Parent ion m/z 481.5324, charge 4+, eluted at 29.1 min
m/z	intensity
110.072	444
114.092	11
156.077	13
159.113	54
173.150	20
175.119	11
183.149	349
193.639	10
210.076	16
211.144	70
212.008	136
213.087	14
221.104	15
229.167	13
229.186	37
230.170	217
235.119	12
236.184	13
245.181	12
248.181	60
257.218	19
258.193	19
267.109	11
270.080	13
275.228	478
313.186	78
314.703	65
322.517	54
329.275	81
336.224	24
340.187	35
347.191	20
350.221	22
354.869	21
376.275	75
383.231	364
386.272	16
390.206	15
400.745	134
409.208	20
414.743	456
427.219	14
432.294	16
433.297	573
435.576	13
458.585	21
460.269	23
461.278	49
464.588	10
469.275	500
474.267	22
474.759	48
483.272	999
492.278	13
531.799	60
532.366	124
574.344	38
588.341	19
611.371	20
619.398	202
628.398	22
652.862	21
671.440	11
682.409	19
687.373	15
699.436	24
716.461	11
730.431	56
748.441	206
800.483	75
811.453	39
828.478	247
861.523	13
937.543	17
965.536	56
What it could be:
1) [TMT6plex]-RLEAEHPIESVGK[TMT6plex] [99%]
Chemical formula: C79[13C]8H145N21[15N]2O25; Theoretical neutral mass: 1922.0991 Da; Explained intensity: 67%; Precursor neutral mass: 1922.100 Da; Order not shown by the fragments: L2-E3
Fragment ions:
immonium H	110.072
int(PI-CO)	183.149
b1^2	193.639
int(PI)	211.144
whole tag	230.170
int(HP)	235.119
int(EH)	267.109
b3^2	314.703
b6^3	322.517
int(PIE)	340.187
b4^2	350.221
b7^3	354.869
y1	376.275
b1	386.272
b5^2	414.743
int(PIES)	427.219
y2	433.297
b9^3	435.576
b10^3	464.588
b6-H2O^2	474.267
b6-NH3^2	474.759
b6^2	483.272
b7^2	531.799
y3	532.366
b8^2	588.341
b3-NH3	611.371
y4	619.398
b3	628.398
b9^2	652.862
a4	671.440
b4-NH3	682.409
b10-H2O^2	687.373
b4	699.436
y5-H2O	730.431
y5	748.441
a5	800.483
b5-NH3	811.453
b5	828.478
y6	861.523
a6	937.543
b6	965.536

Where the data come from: Sample source (organism): Synechococcus elongatus PCC 7942 = FACHB-805. The protease used was trypsin.